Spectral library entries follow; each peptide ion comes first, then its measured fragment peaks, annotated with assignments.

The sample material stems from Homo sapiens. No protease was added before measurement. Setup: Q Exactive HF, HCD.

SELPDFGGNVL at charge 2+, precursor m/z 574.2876
84.045 3 immonium E-H2O
84.081 9
86.097 100 immonium L/I
87.045 4
87.056 10 immonium N
89.060 16
101.072 3
102.056 5 immonium E
103.076 3
110.072 6
118.087 3
120.081 10 immonium F
129.102 11
130.065 10
132.102 58 y1
133.086 13
136.076 3
154.050 4
171.076 3
172.072 4 int. GN
185.092 4 int. PD-CO
186.124 6
187.144 5
189.087 36 a2
213.087 12 int. PD
217.070 4
217.082 88 b2
229.093 9 int. GGN
231.170 9 y2
245.186 3
271.140 5 int. GNV
283.141 4
300.167 6
302.164 9
324.118 3
328.162 9 int. GGNV
330.147 3
330.165 15 b3
360.156 11 int. PDF
376.162 5 int. FGGN
417.178 4 int. PDFG
461.058 4
461.202 4
474.199 4 int. PDFGG
475.230 4
491.187 3
491.226 3
525.206 3
543.218 7
571.215 17
588.243 19 int. PDFGGN
598.648 3
659.314 11
661.319 3
670.283 4
687.313 17
701.323 4
746.332 3 b7
751.060 3
800.390 3 y8-H2O
803.358 3 b8
818.407 6 y8
917.396 7 b9
946.060 3
ID confidence: 99%

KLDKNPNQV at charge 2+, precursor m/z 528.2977
84.045 6 immonium Q-NH3
84.081 82 immonium K-NH3
86.097 6 immonium L/I
97.029 2
101.071 11 immonium Q
101.108 7 a1
102.055 2
110.072 3
115.087 4
118.087 4 y1
129.102 100
167.082 2
183.113 3
197.165 7
200.140 2
212.103 9
215.139 3
224.176 3 b2-H2O
225.160 3 b2-NH3
226.119 2
226.155 7
228.134 12 y2-H2O
229.119 10 y2-NH3
242.187 4 b2
243.109 3
244.129 3
246.145 8 y2
302.170 2
340.162 6 int. PNQ
357.214 7 b3
358.172 2 int. DKN
374.703 3
383.217 3
388.701 4
395.193 2
397.214 7 b7-NH3++
405.726 8 b7++
414.240 10
430.219 3
438.734 2
440.215 5 y4-NH3
444.217 5
452.729 8
457.241 15 y4
461.244 7 b8-NH3++
469.757 4 b8++
470.252 4
471.257 4 int. LDKN
478.762 5
485.309 3 b4
488.763 2
497.272 5
505.787 2
511.271 4
519.784 11 precursor-NH3++
571.284 2 y5
581.340 7 b5-H2O
582.326 3 b5-NH3
599.350 4 b5
793.425 3 b7-NH3
797.382 3 y7-NH3
810.453 4 b7
814.406 8 y7
927.491 5 y8
ID confidence: 99%